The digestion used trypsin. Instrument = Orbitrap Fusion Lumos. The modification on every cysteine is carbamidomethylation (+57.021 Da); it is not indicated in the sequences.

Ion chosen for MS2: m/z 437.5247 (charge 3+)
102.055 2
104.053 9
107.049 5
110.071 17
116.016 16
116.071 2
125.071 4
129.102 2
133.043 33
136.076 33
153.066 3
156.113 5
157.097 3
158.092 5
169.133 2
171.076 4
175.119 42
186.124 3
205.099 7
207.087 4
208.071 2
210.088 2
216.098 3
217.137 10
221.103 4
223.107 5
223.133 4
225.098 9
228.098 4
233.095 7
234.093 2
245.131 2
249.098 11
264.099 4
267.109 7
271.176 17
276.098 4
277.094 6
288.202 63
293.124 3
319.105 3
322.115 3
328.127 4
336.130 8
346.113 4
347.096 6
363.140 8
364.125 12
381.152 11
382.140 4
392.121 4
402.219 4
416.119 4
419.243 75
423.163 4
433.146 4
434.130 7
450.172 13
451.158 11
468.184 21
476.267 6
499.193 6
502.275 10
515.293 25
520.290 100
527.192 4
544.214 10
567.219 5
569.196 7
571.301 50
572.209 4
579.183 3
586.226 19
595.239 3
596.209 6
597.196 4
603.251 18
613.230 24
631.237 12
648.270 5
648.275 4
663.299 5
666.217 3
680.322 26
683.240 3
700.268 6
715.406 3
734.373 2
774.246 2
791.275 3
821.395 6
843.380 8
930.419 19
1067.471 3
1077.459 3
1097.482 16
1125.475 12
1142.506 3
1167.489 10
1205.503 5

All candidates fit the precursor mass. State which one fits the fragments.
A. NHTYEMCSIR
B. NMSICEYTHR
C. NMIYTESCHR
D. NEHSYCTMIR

Option D. b and y ions matched: 2 for A, 1 for B, 1 for C and 11 for D.

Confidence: almost certain, 99%
Annotation:
m/z 175.119: y1+
m/z 288.202: y2+
m/z 419.243: y3+
m/z 520.290: y4+
m/z 680.322: y5+
m/z 843.380: y6+
m/z 930.419: y7+
m/z 1067.471: y8+
m/z 381.152: b3+
m/z 468.184: b4+
m/z 791.275: b6+
m/z 158.092: y1-NH3+
m/z 271.176: y2-NH3+
m/z 402.219: y3-NH3+
m/z 502.275: y4-H2O+
m/z 663.299: y5-NH3+
m/z 363.140: b3-H2O+
m/z 364.125: b3-NH3+
m/z 450.172: b4-H2O+
m/z 451.158: b4-NH3+
m/z 613.230: b5-H2O+
m/z 774.246: b6-NH3+
m/z 216.098: a2+
m/z 205.099: internal TM-CO
m/z 207.087: internal HS-H2O
m/z 217.137: internal MI-CO
m/z 225.098: internal HS
m/z 233.095: internal TM
m/z 245.131: internal MI
m/z 249.098: internal EH-H2O
m/z 267.109: internal EH
m/z 102.055: imm E
m/z 104.053: imm M
m/z 110.071: imm H
m/z 133.043: imm C(cam)
m/z 136.076: imm Y